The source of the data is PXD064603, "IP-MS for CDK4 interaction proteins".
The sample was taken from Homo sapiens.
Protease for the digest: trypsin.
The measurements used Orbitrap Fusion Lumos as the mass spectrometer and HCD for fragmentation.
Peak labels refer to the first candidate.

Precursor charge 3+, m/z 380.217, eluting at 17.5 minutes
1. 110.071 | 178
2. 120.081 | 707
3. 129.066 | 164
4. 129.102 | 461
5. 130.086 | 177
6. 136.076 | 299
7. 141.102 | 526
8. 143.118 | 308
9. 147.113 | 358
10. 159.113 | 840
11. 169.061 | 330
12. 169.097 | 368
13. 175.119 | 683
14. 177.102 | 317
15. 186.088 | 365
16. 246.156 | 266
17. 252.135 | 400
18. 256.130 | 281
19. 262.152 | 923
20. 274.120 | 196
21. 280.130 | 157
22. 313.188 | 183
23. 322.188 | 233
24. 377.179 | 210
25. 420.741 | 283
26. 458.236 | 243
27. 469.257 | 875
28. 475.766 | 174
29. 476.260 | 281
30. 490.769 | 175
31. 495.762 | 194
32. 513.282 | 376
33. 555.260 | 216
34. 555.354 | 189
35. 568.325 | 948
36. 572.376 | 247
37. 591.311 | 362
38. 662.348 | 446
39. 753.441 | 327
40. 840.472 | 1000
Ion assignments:
120.081: immonium F
143.118: a2
175.119: y1
186.088: internal GQ
322.188: y2
420.741: y6²⁺
458.236: internal GQSK(+57.02)
469.257: y3
475.766: y7-H2O²⁺
476.260: y7-NH3²⁺
513.282: y8²⁺
568.325: y4
753.441: y5
840.472: y6
First choice: IGQSK(+57.02)VFFR
Reliability: good
Elemental formula: C53H83N15O13
Monoisotopic mass: 1137.6295 Da
Protein match: Myosin-9 (MYH9, P35579)
Position in protein: 756-764
Protein's organism: Homo sapiens
Stretches of unproven order: G2-Q3